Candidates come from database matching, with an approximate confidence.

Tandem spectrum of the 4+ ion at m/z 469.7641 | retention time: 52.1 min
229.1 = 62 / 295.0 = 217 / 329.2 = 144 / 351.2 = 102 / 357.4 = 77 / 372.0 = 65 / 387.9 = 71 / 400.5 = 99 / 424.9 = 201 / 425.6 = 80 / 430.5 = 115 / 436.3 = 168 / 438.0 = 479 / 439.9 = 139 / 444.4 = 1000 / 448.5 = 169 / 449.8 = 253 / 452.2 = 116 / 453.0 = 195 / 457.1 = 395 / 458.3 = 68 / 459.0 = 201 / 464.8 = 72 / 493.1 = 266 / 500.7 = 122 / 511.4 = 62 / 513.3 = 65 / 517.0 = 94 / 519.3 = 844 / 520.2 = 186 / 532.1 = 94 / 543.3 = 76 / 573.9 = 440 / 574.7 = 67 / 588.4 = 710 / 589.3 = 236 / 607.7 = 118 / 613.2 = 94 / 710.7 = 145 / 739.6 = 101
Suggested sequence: LQRRPFTYLPFGAGPR (prob. 0.99)
Mods: none | Chemical formula: C88H134N26O20 | Calculated mass: 1875.0268 Da | Mass error: +0.3 ppm | Cleavages seen: 5 of 15 | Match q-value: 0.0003 | Order not shown by the fragments: L1-Y8, P10-F11, G14-R16
Marked peaks: y3 = 329.2, y5 = 457.1, y5^2 = 229.1, y7^2 = 351.2, b8^2 = 532.1, b9^2 = 588.4, b11^2 = 710.7, b12^3 = 493.1, b13^3 = 517.0, y5 13C = 458.3

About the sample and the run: The peptides come from proteins digested with trypsin. Tandem mass spectra were obtained by CID. The fragment scans are low resolution (about ±0.5 m/z).